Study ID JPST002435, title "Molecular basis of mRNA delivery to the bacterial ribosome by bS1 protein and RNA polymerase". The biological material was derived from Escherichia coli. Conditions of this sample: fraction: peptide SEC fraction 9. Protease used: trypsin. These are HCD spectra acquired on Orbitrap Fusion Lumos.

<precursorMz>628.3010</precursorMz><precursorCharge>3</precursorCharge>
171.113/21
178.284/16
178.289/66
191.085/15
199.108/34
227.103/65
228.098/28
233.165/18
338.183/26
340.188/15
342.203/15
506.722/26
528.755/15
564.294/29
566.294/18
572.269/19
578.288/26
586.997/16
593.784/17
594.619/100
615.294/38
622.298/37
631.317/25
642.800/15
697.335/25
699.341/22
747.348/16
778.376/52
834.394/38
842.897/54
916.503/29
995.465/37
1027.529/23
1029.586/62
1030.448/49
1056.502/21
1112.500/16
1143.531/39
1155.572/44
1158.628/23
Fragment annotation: {"y2": 338.183, "y4": 566.294, "y5": 697.335, "y6": 834.394, "y8": 1112.500, "y10++": 642.800, "y11++": 699.341, "y13++": 778.376, "y14++": 842.897, "y15+++": 594.619, "b2": 199.108, "b11++": 593.784, "a2": 171.113, "p-H2O+++": 622.298}
Potential peptides:
1. TPEGTITAFMHMVEYR: 99%
PTMs: none
Monoisotopic mass: 1881.8753 Da
Explained intensity: 38%
Cleavages seen: 10 of 15
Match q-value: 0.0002
Organism: Escherichia coli
Observed mass: 1881.881 Da
Order not fixed by the main ion series: G4-T5, T7-A8, F9-M10, V13-E14, Y15-R16